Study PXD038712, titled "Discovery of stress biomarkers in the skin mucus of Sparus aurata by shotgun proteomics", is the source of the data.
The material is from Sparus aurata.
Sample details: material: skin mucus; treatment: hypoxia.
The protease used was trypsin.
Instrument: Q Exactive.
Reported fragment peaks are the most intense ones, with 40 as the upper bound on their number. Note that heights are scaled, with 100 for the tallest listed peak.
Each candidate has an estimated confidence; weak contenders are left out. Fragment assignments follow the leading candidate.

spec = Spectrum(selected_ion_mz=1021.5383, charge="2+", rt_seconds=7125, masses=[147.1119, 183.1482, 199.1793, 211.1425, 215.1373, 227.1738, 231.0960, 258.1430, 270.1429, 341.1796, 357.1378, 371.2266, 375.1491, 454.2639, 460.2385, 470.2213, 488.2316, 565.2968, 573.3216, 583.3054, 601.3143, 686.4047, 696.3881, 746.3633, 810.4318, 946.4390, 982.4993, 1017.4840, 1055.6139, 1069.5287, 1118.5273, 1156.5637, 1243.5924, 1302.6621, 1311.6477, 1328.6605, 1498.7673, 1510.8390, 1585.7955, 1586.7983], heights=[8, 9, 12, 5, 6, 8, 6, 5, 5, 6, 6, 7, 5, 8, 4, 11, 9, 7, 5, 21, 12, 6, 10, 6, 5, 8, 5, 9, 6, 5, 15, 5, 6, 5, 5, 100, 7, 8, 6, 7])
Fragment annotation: 147.1119 (y(1) +K), 746.3633 (y(7)), 946.4390 (y(9) +AE), 1017.4840 (y(10) +A), 1118.5273 (y(11) +T), 1328.6605 (y(13) +PI), 1498.7673 (y(15) +GL), 1585.7955 (y(16) +S), 227.1738 (b(2) +IL), 601.3143 (b(6)), 583.3054 (b(6)-18), 696.3881 (b(7)-18), 199.1793 (a(2)), 573.3216 (a(6)), 183.1482 (LP-28 internal), 211.1425 (LP internal), 215.1373 (LT internal), 231.0960 (TE internal), 258.1430 (SGL internal), 375.1491 (TESG internal), 454.2639 (PITAA internal), 1586.7983 (y(16) iso1)
Sequence: ILTESGLPITAAENLDDAAK - 99%
Modified residues: none
Theoretical neutral mass: 2041.0579 Da
Precursor mass error: +2.0 ppm
Share of listed intensity explained: 71%
Bonds covered: 10 of 19
Source protein: Succinate--CoA ligase [GDP-forming] subunit beta, mitochondrial (SUCLG2, A0A671V0Y0)
Taxon: Sparus aurata
Order taken from the database: T3-E4, P8-I9, A12-E13, N14-A19